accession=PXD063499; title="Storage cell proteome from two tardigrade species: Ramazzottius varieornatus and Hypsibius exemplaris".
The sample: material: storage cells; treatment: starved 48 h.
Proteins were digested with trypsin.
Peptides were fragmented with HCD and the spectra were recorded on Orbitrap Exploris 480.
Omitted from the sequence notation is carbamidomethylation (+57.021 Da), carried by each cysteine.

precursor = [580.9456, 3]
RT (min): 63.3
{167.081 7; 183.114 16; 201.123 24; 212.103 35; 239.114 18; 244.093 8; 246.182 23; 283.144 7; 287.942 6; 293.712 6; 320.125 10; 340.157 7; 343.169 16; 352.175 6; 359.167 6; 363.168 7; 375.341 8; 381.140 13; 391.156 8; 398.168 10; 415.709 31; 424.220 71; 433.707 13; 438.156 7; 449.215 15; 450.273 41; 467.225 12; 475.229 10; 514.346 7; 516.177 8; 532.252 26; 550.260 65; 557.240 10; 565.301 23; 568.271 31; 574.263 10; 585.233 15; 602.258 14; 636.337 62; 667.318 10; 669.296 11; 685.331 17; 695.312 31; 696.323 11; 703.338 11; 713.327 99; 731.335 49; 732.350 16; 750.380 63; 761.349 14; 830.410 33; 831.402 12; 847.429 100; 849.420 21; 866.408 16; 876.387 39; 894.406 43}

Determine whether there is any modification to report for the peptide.
No.

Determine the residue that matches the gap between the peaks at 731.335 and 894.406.
Peak-to-peak difference 163.071; matches tyrosine (Y), residue mass 163.063.

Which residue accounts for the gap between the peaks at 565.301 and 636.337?
That is a gap of 71.036, so it matches alanine (A) (residue mass 71.037).

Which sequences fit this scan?
#1 EVTHTYYPNADGFVK - very strong, 99%

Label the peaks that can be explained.
a2+ 201.123
internal-PN 212.103
internal-TH 239.114
internal-ADG 244.093
y2+ 246.182
internal-DGF 320.125
internal-PNAD 398.168
y8-NH3++ 415.709
y8++ 424.220
b4-H2O+ 449.215
y4+ 450.273
b4+ 467.225
b5-H2O+ 550.260
y5+ 565.301
b5+ 568.271
internal-PNADGF 602.258
y6+ 636.337
a6+ 703.338
b6-H2O+ 713.327
b6+ 731.335
y7+ 750.380
y8-NH3+ 830.410
y8+ 847.429
a7+ 866.408
b7-H2O+ 876.387
b7+ 894.406

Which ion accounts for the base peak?
The signal at m/z 847.429 corresponds to y8+, namely the last 8 residues (PNADGFVK), charge 1+.